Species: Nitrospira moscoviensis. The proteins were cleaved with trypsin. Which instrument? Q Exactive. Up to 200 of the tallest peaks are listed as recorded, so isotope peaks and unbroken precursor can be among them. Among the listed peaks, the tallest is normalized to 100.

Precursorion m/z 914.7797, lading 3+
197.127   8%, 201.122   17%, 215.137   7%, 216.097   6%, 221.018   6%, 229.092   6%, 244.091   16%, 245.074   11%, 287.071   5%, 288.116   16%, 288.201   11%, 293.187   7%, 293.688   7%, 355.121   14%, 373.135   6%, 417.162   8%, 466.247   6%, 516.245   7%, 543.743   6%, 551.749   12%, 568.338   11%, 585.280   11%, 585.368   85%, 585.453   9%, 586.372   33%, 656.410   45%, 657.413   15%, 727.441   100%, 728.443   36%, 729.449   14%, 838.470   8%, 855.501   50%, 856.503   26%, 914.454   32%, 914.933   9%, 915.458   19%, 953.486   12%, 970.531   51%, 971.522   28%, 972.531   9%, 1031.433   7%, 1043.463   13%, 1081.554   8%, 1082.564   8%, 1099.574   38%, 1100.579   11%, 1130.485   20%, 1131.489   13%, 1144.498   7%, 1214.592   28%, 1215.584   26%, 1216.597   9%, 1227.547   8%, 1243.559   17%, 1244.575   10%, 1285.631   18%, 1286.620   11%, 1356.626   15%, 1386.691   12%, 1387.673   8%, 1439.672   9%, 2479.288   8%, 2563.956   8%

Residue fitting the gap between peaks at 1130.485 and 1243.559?
The interval measures 113.074 and matches leucine or isoleucine (L/I), residue mass 113.084.

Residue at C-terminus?
Arginine, R.

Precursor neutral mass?
M = (m/z − 1.00728) × 3 = 2741.317 Da.

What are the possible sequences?
* VTNNSSGEHGFLLTADEN(+0.98)QAAPTVLR [99%]

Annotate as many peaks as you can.
197.127 -> internal LT-H2O | 201.122 -> b2 | 215.137 -> internal LT | 216.097 -> internal TN | 229.092 -> internal NN | 244.091 -> internal N(+0.98)Q | 245.074 -> internal DE | 288.116 -> internal TAD | 288.201 -> y2 | 293.187 -> y5++ | 355.121 -> internal EN(+0.98)Q-H2O | 373.135 -> internal EN(+0.98)Q | 417.162 -> internal TADE | 516.245 -> b5 | 568.338 -> y5-NH3 | 585.368 -> y5 | 586.372 -> y5 isotope | 656.410 -> y6 | 657.413 -> y6 isotope | 727.441 -> y7 | 728.443 -> y7 isotope | 729.449 -> y7 2nd isotope | 838.470 -> y8-NH3 | 855.501 -> y8 | 856.503 -> y8 isotope | 953.486 -> y9-NH3 | 970.531 -> y9 | 1081.554 -> y10-H2O | 1082.564 -> y10-H2O isotope | 1099.574 -> y10 | 1100.579 -> y10 isotope | 1130.485 -> b11 | 1131.489 -> b11 isotope | 1214.592 -> y11 | 1215.584 -> y11 isotope | 1216.597 -> y11 2nd isotope | 1243.559 -> b12 | 1285.631 -> y12 | 1386.691 -> y13 | 1439.672 -> b14-H2O

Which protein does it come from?
EfeO-type cupredoxin-like domain-containing protein (NITMOv2_4492, A0A0K2GIV1), residues 86 to 111.

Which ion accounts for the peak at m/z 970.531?
The peak at m/z 970.531 is y9: the last 9 residues (NQAAPTVLR), charge 1+.

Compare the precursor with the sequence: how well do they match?
That is an error of -3.1 ppm, since the calculated m/z is 914.7825.

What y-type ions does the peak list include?
y2, y5, y6, y7, y8, y9, y10, y11, y12 and y13.